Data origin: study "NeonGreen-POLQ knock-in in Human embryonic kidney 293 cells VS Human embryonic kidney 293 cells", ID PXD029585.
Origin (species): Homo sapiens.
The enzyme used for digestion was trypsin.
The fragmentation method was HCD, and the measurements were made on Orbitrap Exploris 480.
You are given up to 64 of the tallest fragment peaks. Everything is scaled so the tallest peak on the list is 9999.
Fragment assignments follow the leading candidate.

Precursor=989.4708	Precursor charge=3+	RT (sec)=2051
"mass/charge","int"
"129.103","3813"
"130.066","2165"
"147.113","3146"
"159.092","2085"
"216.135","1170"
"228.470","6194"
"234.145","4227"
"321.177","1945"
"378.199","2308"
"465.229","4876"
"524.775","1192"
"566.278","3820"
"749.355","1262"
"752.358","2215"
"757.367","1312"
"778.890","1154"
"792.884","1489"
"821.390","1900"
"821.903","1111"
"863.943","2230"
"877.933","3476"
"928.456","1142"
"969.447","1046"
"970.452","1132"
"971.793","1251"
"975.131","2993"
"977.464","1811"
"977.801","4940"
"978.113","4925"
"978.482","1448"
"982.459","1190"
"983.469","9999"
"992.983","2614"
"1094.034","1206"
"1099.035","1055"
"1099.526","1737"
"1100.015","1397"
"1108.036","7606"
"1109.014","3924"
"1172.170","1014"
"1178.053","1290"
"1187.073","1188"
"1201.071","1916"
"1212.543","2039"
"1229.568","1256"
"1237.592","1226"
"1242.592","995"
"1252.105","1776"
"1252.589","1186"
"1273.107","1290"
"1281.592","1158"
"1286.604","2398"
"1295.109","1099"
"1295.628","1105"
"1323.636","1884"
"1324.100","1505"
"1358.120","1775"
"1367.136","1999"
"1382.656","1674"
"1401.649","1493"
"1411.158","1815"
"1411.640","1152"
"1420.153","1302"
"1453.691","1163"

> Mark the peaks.
ion	m/z
y1-H2O	129.103
y1	147.113
imm(W)	159.092
y2-H2O	216.135
y2	234.145
y3	321.177
y4	378.199
y5	465.229
b8(2+)	524.775
y6	566.278
y7	752.358
b12(2+)	757.367
b13(2+)	792.884
b14(2+)	821.390
b15(2+)	877.933
b16(2+)	928.456
y9	982.459
p-H2O(3+)	983.469
b17(2+)	992.983
b19-H2O(2+)	1099.035
b19-NH3(2+)	1099.526
b19(2+)	1108.036
b20(2+)	1201.071
y11	1212.543
b21-H2O(2+)	1242.592
b22-NH3(2+)	1286.604
b22(2+)	1295.109
b23(2+)	1323.636
b24-H2O(2+)	1358.120
b24(2+)	1367.136
y13	1382.656
b25-H2O(2+)	1401.649
y25-NH3(2+)	1411.158
y14	1453.691

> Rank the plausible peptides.
QRRVEHNQSYSQAGITETEWTSGSSK, 99%